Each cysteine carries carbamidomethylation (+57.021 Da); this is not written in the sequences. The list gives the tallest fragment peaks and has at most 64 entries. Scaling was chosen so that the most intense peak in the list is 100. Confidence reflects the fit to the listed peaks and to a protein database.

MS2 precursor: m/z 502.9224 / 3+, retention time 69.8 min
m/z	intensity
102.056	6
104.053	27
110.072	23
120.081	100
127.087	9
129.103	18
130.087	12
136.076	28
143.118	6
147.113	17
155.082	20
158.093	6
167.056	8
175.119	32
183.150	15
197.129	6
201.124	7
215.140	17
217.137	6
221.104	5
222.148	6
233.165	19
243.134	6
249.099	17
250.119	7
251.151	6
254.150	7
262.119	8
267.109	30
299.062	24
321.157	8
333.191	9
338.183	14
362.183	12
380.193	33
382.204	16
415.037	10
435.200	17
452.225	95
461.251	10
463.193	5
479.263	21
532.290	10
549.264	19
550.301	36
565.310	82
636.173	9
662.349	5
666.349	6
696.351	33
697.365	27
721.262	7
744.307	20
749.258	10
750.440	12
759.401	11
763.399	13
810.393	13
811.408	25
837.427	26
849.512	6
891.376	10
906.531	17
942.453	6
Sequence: EHIVAFNMLNYR [confident, 99%]
Mods: none | Elemental formula: C68H103N19O18S | Organism: Homo sapiens | Stretches of unproven order: E1-H2
Explained peaks:
Imm-F	120.081
y3	452.225
y4	565.310
b5	550.301
b3	380.193
y5	696.351
y1	175.119
b2	267.109
Imm-Y	136.076
b6	697.365
Imm-M	104.053
b7	811.408
Imm-H	110.072
b4	479.263
b2-H2O	249.099
y3-NH3	435.200
y2	338.183
y6	810.393
b3-H2O	362.183
b5-H2O	532.290
b4-H2O	461.251
y2-NH3	321.157
FN internal	262.119
y1-NH3	158.093
a1	102.056
HI internal	251.151
b8	942.453

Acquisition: Organism: Homo sapiens. The sample: material: bladder tissue; method: LC-MS/MS, Q Exactive HF. Protein digestion was performed with trypsin. Frag. method: HCD.